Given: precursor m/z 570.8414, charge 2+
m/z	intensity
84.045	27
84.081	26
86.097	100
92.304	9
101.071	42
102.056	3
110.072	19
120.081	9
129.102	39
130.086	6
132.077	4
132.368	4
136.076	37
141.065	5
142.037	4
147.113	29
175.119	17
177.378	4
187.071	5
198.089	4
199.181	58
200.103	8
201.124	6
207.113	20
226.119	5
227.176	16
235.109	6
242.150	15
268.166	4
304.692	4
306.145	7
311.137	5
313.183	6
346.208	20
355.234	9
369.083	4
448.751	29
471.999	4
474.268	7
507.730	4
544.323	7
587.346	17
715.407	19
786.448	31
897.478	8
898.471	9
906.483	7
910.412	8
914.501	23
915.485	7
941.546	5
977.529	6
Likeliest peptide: LLQAQLQAQK (99%)
Modifications: none
Elemental formula: C50H89N15O15
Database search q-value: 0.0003
Protein match: Pre-B-cell leukemia transcription factor-interacting protein 1 (Pbxip1, Q3TVI8)
Species: Mus musculus
Residues the ladder does not order: A8-Q9
Peak labels: immonium Q-NH3 at 84.045 | immonium K-NH3 at 84.081 | immonium L/I at 86.097 | immonium Q at 101.071 | y1-H2O at 129.102 | y1-NH3 at 130.086 | y1 at 147.113 | a2 at 199.181 | int QA at 200.103 | b2 at 227.176 | int LQ at 242.150 | y3 at 346.208 | b3 at 355.234 | y4 at 474.268 | y5 at 587.346 | y6 at 715.407 | y7 at 786.448 | y8-NH3 at 897.478 | y8 at 914.501

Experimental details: Source species: Mus musculus. Proteins were digested with trypsin. Data were collected with HCD fragmentation on Q Exactive.